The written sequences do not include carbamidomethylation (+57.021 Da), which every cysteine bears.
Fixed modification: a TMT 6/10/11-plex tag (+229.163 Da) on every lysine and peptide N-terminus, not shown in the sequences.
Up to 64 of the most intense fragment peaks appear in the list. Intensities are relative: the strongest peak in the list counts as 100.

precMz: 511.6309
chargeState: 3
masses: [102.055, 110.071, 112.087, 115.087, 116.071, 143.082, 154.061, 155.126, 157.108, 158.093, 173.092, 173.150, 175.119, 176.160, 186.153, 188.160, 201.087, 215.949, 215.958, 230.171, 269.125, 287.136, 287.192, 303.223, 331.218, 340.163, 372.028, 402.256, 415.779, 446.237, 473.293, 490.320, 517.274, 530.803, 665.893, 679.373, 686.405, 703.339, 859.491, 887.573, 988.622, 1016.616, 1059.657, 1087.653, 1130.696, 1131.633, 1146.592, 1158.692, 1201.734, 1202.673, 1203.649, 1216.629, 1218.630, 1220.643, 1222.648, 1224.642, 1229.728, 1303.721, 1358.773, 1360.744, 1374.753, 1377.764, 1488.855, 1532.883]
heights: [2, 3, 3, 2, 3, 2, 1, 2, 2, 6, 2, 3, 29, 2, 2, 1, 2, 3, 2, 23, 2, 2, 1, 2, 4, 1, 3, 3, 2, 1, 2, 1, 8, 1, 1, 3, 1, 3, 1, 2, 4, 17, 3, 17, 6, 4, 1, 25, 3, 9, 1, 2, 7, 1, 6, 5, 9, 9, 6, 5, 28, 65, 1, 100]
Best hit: TAAKGEAAAER, probability 0.99
Mods: only the fixed ones | Calculated mass: 1531.8724 Da | Matched intensity: 63% | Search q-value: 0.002 | Source protein: Myristoylated alanine-rich C-kinase substrate (MARCKS, P29966) | Measured neutral mass: 1531.871 Da | Order taken from the database: none
Ions assigned: 175.12 y1 | 446.24 y4 | 517.27 y5 | 703.34 y7 | 530.80 y8^2 | 1131.63 y9 | 1202.67 y10 | 331.22 b1 | 402.26 b2 | 473.29 b3 | 415.78 b4^2 | 887.57 b5 | 1016.62 b6 | 1087.65 b7 | 1158.69 b8 | 1229.73 b9 | 1358.77 b10 | 157.11 y1-H2O | 158.09 y1-NH3 | 287.14 y2-NH3 | 303.22 a1 | 988.62 a6 | 1059.66 a7 | 1130.70 a8 | 1201.73 a9 | 1532.88 precursor | 102.06 imm. E | 112.09 imm. R-NH3 | 230.17 tag ion

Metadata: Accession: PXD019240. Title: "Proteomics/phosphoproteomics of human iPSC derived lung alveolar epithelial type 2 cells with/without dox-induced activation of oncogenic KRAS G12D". The biological source of the sample is Homo sapiens. Sample details: strain: iPSC line with NKX2-1 GFP and SFTPC tdTomato reporters; material: iPSC-derived alveolar epithelial type 2 cells; genotype: doxycycline-inducible KRAS G12D in AAVS1; extract: whole proteome; tmt mix: doxycycline vs vehicle. The sample was digested using trypsin. The peptides were measured on Q Exactive HF-X. Peaks come from MaxQuant's processed lists, in which most multiply charged fragments are given as 1+.